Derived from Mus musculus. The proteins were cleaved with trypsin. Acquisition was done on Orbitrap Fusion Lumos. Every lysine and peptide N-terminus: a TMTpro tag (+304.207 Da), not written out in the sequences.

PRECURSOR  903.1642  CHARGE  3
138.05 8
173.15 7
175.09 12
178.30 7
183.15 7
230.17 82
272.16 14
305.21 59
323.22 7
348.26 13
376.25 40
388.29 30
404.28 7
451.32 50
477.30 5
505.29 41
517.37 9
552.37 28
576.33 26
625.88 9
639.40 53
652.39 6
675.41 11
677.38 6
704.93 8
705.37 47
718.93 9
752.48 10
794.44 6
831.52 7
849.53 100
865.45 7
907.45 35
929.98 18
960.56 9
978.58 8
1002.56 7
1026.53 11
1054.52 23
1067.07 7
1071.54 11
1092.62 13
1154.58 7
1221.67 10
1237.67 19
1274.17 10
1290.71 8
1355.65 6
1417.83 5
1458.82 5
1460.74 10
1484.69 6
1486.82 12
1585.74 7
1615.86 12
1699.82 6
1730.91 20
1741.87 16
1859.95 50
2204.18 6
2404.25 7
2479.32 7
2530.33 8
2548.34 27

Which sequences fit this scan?
AEAEW[+15.9949]FKENEPLSTK [strong]

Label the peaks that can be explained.
849.53 is y(5); 305.21 is cleaved tag; 639.40 is y(3); 451.32 is y(1); 705.37 is b(4); 505.29 is b(2); 376.25 is b(1); 907.45 is b(5); 552.37 is y(2); 576.33 is b(3); 1054.52 is b(6); 929.98 is b(10)^2+; 1092.62 is y(7); 348.26 is a(1); 1615.86 is b(8); 1486.82 is b(7); 1026.53 is b(12)-NH3^2+; 752.48 is y(4); 1221.67 is y(8); 960.56 is y(6)-H2O; 978.58 is y(6); 831.52 is y(5)-H2O; 865.45 is b(9)^2+; 677.38 is a(4); 477.30 is a(2); 1458.82 is a(7)

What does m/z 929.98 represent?
You are looking at b(10)^2+ at m/z 929.98, which corresponds to the first 10 residues (AEAEWFKENE), charge 2+.

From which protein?
Titin (Ttn, A2ASS6), residues 14818 to 14832.

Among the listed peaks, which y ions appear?
y1, y2, y3, y4, y5, y6, y7 and y8.